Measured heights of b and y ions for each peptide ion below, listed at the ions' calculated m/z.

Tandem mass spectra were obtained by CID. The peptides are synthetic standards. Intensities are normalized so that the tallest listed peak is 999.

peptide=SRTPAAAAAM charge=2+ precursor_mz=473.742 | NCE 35
<peaks>
150.058;88 "y(1)"
221.095;145 "y(2)"
244.140;17 "b(2)"
257.143;3 "b(5)++"
292.133;46 "y(3)"
328.180;39 "b(7)++"
345.188;27 "b(3)"
363.170;18 "y(4)"
363.698;264 "b(8)++"
399.217;999 "b(9)++"
430.226;49 "y(9)++"
434.207;26 "y(5)"
442.241;163 "b(4)"
505.244;4 "y(6)"
513.278;20 "b(5)"
584.315;52 "b(6)"
602.297;36 "y(7)"
655.352;139 "b(7)"
703.344;32 "y(8)"
726.389;267 "b(8)"
797.426;288 "b(9)"
859.445;3 "y(9)"
</peaks>

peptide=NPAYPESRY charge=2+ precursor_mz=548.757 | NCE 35
<peaks>
182.081;2 "y(1)"
212.103;132 "b(2)"
283.140;202 "b(3)"
326.158;104 "y(5)++"
338.182;5 "y(2)"
407.690;20 "y(6)++"
425.214;54 "y(3)"
443.209;15 "y(7)++"
446.203;351 "b(4)"
458.220;75 "b(8)++"
491.735;192 "y(8)++"
554.257;4 "y(4)"
651.310;999 "y(5)"
672.299;21 "b(6)"
759.331;2 "b(7)"
814.373;334 "y(6)"
885.410;69 "y(7)"
915.432;3 "b(8)"
982.463;1 "y(8)"
</peaks>

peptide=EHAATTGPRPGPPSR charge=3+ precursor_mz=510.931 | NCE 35
<peaks>
169.577;5 "b(3)++"
175.119;15 "y(1)"
180.106;2 "y(3)++"
205.095;2 "b(4)++"
255.619;1 "b(5)++"
257.143;2 "y(5)++"
262.151;1 "y(2)"
267.109;183 "b(2)"
305.669;11 "y(6)++"
306.143;2 "b(6)++"
338.146;80 "b(3)"
359.204;4 "y(3)"
383.720;5 "y(7)++"
409.183;21 "b(4)"
432.246;66 "y(8)++"
456.257;30 "y(4)"
460.757;239 "y(9)++"
461.230;239 "b(9)++"
511.281;136 "y(10)++"
513.278;1 "y(5)"
538.268;5 "b(11)++"
561.804;638 "y(11)++"
586.794;6 "b(12)++"
597.323;779 "y(12)++"
610.331;90 "y(6)"
611.278;38 "b(6)"
632.841;999 "y(13)++"
635.320;8 "b(13)++"
678.836;11 "b(14)++"
701.371;23 "y(14)++"
766.432;7 "y(7)"
921.454;2 "b(9)"
1021.554;2 "y(10)"
1075.528;1 "b(11)"
</peaks>

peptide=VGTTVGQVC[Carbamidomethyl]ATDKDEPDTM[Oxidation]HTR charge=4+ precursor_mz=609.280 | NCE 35
<peaks>
175.119;2 "y(1)"
187.425;5 "y(4)+++"
207.116;1 "y(3)++"
221.108;3 "y(5)+++"
258.145;15 "b(3)"
259.450;5 "y(6)+++"
276.167;11 "y(2)"
280.634;9 "y(4)++"
331.158;67 "y(5)++"
334.815;9 "y(8)+++"
359.193;26 "b(4)"
373.157;7 "y(9)+++"
413.226;25 "y(3)"
415.856;54 "y(10)+++"
437.198;138 "y(7)++"
454.198;7 "y(11)+++"
458.261;57 "b(5)"
501.719;62 "y(8)++"
515.282;13 "b(6)"
559.233;35 "y(9)++"
560.261;33 "y(4)"
564.903;84 "y(14)+++"
597.926;131 "y(15)+++"
623.280;12 "y(10)++"
640.612;70 "y(16)+++"
643.341;7 "b(7)"
659.619;999 "y(17)+++"
661.309;34 "y(5)"
680.794;16 "y(11)++"
692.642;480 "y(18)+++"
716.840;24 "b(14)++"
720.318;105 "b(20)+++"
726.325;287 "y(19)+++"
731.317;30 "y(12)++"
742.409;11 "b(8)"
754.000;16 "b(21)+++"
760.007;253 "y(20)+++"
776.336;29 "y(6)"
779.014;210 "y(21)+++"
781.362;29 "b(15)++"
829.888;7 "b(16)++"
846.851;45 "y(14)++"
873.388;15 "y(7)"
887.402;25 "b(17)++"
896.385;27 "y(15)++"
937.925;1 "b(18)++"
960.415;4 "y(16)++"
973.477;13 "b(10)"
988.925;24 "y(17)++"
1002.431;7 "y(8)"
1038.460;7 "y(18)++"
1074.525;5 "b(11)"
1189.552;2 "b(12)"
1317.647;2 "b(13)"
</peaks>

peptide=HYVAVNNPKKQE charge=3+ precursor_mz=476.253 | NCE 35
<peaks>
148.060;22 "y(1)"
151.068;1 "b(2)++"
236.121;4 "b(4)++"
276.119;31 "y(2)"
285.655;10 "b(5)++"
301.130;473 "b(2)"
315.184;141 "y(5)++"
342.677;7 "b(6)++"
372.206;48 "y(6)++"
399.698;19 "b(7)++"
400.198;86 "b(3)"
404.214;69 "y(3)"
429.227;47 "y(7)++"
448.225;14 "b(8)++"
471.235;6 "b(4)"
478.762;14 "y(8)++"
512.272;9 "b(9)++"
514.280;303 "y(9)++"
532.309;32 "y(4)"
563.814;999 "y(10)++"
570.303;153 "b(5)"
576.320;176 "b(10)++"
629.362;174 "y(5)"
640.349;80 "b(11)++"
645.346;706 "y(11)++"
684.346;103 "b(6)"
743.405;35 "y(6)"
798.389;54 "b(7)"
857.448;37 "y(7)"
895.442;2 "b(8)"
956.516;9 "y(8)"
1023.537;7 "b(9)"
1027.553;12 "y(9)"
1126.621;1 "y(10)"
1151.632;1 "b(10)"
</peaks>

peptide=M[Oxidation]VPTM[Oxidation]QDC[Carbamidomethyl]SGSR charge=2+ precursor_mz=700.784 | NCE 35
<peaks>
247.111;66 "b(2)"
262.151;7 "y(2)"
319.172;12 "y(3)"
344.164;3 "b(3)"
405.164;2 "y(7)++"
406.204;19 "y(4)"
445.212;6 "b(4)"
478.682;7 "y(8)++"
529.206;12 "y(9)++"
566.235;55 "y(5)"
577.732;999 "y(10)++"
592.247;17 "b(5)"
627.266;21 "y(11)++"
681.262;35 "y(6)"
720.305;10 "b(6)"
809.321;40 "y(7)"
835.332;23 "b(7)"
956.356;23 "y(8)"
995.363;7 "b(8)"
1057.404;16 "y(9)"
1082.395;7 "b(9)"
1139.417;3 "b(10)"
1154.457;473 "y(10)"
1226.449;5 "b(11)"
1253.525;4 "y(11)"
</peaks>

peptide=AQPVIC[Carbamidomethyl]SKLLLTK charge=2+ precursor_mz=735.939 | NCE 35
<peaks>
248.160;12 "y(2)"
297.156;3 "b(3)"
358.257;3 "y(6)++"
361.245;15 "y(3)"
396.224;8 "b(4)"
401.773;1 "y(7)++"
474.329;13 "y(4)"
499.279;3 "b(9)++"
509.308;14 "b(5)"
538.331;31 "y(9)++"
587.413;19 "y(5)"
612.363;7 "b(11)++"
636.391;999 "y(11)++"
662.886;10 "b(12)++"
669.339;11 "b(6)"
700.421;11 "y(12)++"
715.508;16 "y(6)"
756.371;5 "b(7)"
802.540;24 "y(7)"
884.466;5 "b(8)"
962.570;60 "y(8)"
997.550;11 "b(9)"
1075.654;67 "y(9)"
1110.634;16 "b(10)"
1174.723;11 "y(10)"
1223.718;18 "b(11)"
1271.776;158 "y(11)"
1324.766;11 "b(12)"
</peaks>

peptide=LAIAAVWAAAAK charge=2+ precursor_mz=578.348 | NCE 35
<peaks>
185.128;155 "b(2)"
218.150;195 "y(2)"
289.187;415 "y(3)"
298.213;193 "b(3)"
309.174;1 "y(6)++"
358.708;5 "y(7)++"
360.224;361 "y(4)"
369.250;232 "b(4)"
394.227;6 "y(8)++"
429.745;11 "y(9)++"
431.261;400 "y(5)"
440.287;349 "b(5)"
486.287;577 "y(10)++"
521.806;44 "y(11)++"
539.355;643 "b(6)"
617.341;999 "y(6)"
716.409;757 "y(7)"
725.434;290 "b(7)"
787.446;800 "y(8)"
796.472;320 "b(8)"
858.483;683 "y(9)"
867.509;490 "b(9)"
938.546;357 "b(10)"
971.567;435 "y(10)"
1009.583;205 "b(11)"
1042.604;34 "y(11)"
</peaks>

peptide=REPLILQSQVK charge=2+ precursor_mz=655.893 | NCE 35
<peaks>
246.181;127 "y(2)"
286.151;153 "b(2)"
295.169;3 "y(5)++"
305.190;9 "b(5)++"
351.711;1 "y(6)++"
361.732;96 "b(6)++"
374.240;22 "y(3)"
383.204;10 "b(3)"
408.253;22 "y(7)++"
425.761;125 "b(7)++"
461.272;297 "y(4)"
464.795;2 "y(8)++"
469.277;139 "b(8)++"
496.288;187 "b(4)"
513.321;18 "y(9)++"
533.306;36 "b(9)++"
582.840;121 "b(10)++"
589.330;127 "y(5)"
609.372;999 "b(5)"
702.414;332 "y(6)"
722.456;547 "b(6)"
815.499;93 "y(7)"
850.515;596 "b(7)"
928.583;13 "y(8)"
937.547;200 "b(8)"
1025.635;313 "y(9)"
1065.605;592 "b(9)"
1154.678;98 "y(10)"
1164.674;483 "b(10)"
</peaks>

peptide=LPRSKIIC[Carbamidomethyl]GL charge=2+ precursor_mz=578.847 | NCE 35
<peaks>
189.123;8 "y(2)"
211.144;13 "b(2)"
348.232;22 "b(6)++"
349.154;596 "y(3)"
367.245;57 "b(3)"
395.728;13 "y(7)++"
404.774;62 "b(7)++"
454.277;32 "b(4)"
462.238;223 "y(4)"
473.779;44 "y(8)++"
484.789;493 "b(8)++"
513.300;437 "b(9)++"
522.305;597 "y(9)++"
582.372;51 "b(5)"
695.456;475 "b(6)"
703.417;17 "y(6)"
790.449;65 "y(7)"
808.540;999 "b(7)"
946.550;14 "y(8)"
968.571;9 "b(8)"
1025.592;22 "b(9)"
1043.603;15 "y(9)"
</peaks>